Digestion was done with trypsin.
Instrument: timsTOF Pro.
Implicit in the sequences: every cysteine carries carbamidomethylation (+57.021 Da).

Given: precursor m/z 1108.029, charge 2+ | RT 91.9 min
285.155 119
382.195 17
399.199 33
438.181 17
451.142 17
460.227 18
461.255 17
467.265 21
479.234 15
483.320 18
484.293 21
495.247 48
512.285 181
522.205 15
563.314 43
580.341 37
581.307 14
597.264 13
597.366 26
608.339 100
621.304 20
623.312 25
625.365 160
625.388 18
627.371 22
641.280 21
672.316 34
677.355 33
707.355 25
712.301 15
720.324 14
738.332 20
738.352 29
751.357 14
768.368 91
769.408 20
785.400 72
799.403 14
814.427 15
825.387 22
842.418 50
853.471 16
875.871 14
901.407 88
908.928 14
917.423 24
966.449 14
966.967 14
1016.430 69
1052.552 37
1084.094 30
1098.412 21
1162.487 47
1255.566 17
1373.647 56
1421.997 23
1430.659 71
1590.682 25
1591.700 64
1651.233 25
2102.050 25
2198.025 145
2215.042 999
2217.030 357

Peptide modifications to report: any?
The answer is no.

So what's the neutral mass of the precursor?
With 1.00728 as the proton mass, (m/z − 1.00728) × 2 = 2214.043 Da.

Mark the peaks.
623.312 -> y5, 738.332 -> y6, 901.407 -> y7, 1016.430 -> y8, 1373.647 -> y11, 1430.659 -> y12, 1590.682 -> y13, 908.928 -> y15++, 285.155 -> b3, 399.199 -> b4, 512.285 -> b5, 625.365 -> b6, 785.400 -> b7, 842.418 -> b8, 1052.552 -> b10, 720.324 -> y6-H2O, 495.247 -> b5-NH3, 608.339 -> b6-NH3, 768.368 -> b7-NH3, 825.387 -> b8-NH3, 814.427 -> a8, 2215.042 -> precursor, 451.142 -> int(DYDG)

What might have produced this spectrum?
{"NGLNLICGPIFDYDYDGLR": "99%"}

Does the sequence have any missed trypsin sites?
Zero missed sites.

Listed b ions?
b3, b4, b5, b6, b7, b8 and b10.